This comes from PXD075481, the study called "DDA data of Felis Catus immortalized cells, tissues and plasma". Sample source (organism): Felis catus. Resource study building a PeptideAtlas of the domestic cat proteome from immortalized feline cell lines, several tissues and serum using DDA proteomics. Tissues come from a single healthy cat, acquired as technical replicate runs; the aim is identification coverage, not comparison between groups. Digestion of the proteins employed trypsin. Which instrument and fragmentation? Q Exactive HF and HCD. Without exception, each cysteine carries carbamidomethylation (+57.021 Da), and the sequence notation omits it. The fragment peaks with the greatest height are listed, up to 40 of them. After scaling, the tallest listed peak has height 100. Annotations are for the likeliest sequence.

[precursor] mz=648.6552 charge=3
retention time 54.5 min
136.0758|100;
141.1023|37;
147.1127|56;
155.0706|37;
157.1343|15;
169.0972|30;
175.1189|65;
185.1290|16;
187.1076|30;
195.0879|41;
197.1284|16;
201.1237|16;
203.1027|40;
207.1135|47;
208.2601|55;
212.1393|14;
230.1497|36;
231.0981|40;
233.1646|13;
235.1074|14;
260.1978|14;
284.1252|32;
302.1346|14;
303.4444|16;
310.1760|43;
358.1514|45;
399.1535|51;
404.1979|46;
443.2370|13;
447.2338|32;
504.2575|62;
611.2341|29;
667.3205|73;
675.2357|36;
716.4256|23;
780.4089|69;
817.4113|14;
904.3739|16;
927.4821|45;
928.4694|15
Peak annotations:
* 147.11 = y1
* 310.18 = y2
* 447.23 = y3
* 504.26 = y4
* 667.32 = y5
* 780.41 = y6
* 927.48 = y7
* 230.15 = b2
* 904.37 = b8
* 212.14 = b2-H2O
* 284.13 = internal PAD
* 358.15 = internal YGH
* 399.15 = internal PADD
* 136.08 = imm(Y)
Best hit: TKPADDEM[+15.9949]LFIYGHYK (confident, 99%)
Modified residues: oxidation on M8
Molecular formula: C89H130N20O27S
Calculated mass: 1942.9135 Da
From protein: Acyl-CoA-binding protein (REEP5, A0ABI7WN12)
Taxon: Felis catus
Measured neutral mass: 1942.944 Da
Order not shown by the fragments: T1-K2, P3-M8